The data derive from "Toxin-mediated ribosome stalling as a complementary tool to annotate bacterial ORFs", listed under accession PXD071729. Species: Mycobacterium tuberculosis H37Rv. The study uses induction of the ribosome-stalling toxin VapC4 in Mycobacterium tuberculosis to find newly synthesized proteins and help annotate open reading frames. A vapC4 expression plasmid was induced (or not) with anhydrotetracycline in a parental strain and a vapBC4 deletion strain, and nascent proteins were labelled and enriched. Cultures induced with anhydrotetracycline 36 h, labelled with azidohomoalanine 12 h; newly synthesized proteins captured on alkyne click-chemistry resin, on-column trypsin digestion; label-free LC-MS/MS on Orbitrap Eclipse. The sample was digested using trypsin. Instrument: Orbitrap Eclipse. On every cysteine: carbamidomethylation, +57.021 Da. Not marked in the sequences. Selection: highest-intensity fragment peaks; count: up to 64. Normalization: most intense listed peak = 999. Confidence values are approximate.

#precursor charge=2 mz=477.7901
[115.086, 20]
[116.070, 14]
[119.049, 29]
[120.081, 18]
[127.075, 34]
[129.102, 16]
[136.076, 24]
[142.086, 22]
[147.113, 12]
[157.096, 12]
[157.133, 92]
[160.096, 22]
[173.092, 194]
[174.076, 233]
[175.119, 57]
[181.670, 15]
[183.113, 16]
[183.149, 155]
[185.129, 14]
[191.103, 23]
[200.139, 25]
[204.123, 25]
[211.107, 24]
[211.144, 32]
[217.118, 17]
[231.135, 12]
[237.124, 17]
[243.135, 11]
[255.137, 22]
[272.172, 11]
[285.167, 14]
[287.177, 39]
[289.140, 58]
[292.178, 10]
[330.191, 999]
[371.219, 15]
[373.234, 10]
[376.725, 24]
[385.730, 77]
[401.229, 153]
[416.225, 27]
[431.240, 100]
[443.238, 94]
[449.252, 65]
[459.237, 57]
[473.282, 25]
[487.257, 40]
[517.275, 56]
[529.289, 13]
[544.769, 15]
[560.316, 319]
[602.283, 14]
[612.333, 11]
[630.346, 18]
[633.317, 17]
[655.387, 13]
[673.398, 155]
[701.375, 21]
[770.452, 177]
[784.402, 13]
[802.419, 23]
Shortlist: {"AIPLSAQVR": 0.99}
Elemental formula: C42H75N13O12; Calculated mass: 953.5658 Da; Matched intensity: 24%; Protein's organism: Mycobacterium tuberculosis; Observed mass: 953.566 Da; Order not shown by the fragments: A1-I2, A6-V8
Labelled peaks:
175.119  y1 +R
473.282  y4 +AQV
560.316  y5 +S
673.398  y6 +L
770.452  y7 +P
385.730  y7++
185.129  b2 +AI
655.387  y6-H2O
376.725  y7-H2O++
157.133  a2
Likely also present: RQPFTATITGSPR (3+), giving y2 272.172, b2 285.167, y4 416.225, y5 517.275, b4 529.289, b6 701.375, b7 802.419